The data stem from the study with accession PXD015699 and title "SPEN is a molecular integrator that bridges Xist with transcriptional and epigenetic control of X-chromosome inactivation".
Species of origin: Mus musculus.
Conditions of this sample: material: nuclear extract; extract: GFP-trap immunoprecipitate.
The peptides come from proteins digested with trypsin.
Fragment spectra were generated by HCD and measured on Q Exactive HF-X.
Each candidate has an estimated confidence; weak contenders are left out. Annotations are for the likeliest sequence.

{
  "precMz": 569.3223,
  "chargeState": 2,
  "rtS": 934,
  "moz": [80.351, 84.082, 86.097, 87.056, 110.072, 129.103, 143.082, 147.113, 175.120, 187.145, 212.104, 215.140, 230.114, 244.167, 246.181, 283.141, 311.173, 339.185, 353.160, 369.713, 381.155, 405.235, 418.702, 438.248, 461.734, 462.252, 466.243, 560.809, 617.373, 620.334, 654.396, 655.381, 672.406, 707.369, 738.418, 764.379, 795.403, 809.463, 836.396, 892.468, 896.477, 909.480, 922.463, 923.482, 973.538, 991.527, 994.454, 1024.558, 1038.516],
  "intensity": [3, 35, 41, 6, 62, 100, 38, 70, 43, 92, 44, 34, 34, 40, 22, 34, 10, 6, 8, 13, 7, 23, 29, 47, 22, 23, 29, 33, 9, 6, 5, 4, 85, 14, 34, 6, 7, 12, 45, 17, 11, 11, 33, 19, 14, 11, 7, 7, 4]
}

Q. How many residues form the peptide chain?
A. The peptide has 10 residues.

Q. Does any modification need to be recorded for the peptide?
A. None.

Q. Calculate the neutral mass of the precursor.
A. Subtract 1.00728 from the m/z and multiply the result by 2: 1136.630 Da.

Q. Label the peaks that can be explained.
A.
84.082 → imm(K-NH3)
86.097 → imm(L/I)
87.056 → imm(N)
110.072 → imm(H)
129.103 → y1-H2O+
147.113 → y1+
187.145 → a2+
215.140 → b2+
246.181 → y2+
311.173 → b3-H2O+
353.160 → TNH internal
405.235 → y7++
438.248 → a4+
462.252 → y8++
466.243 → b4+
560.809 → prec-NH3++
654.396 → y6-H2O+
655.381 → y6-NH3+
672.406 → y6+
764.379 → b7+
809.463 → y7+
892.468 → b8+
973.538 → b9-H2O+
991.527 → b9+
1024.558 → y9+

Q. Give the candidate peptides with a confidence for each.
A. ITNHPSNKVK, 99%

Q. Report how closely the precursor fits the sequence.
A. m/z (calc) = 569.3224; error = -0.1 ppm.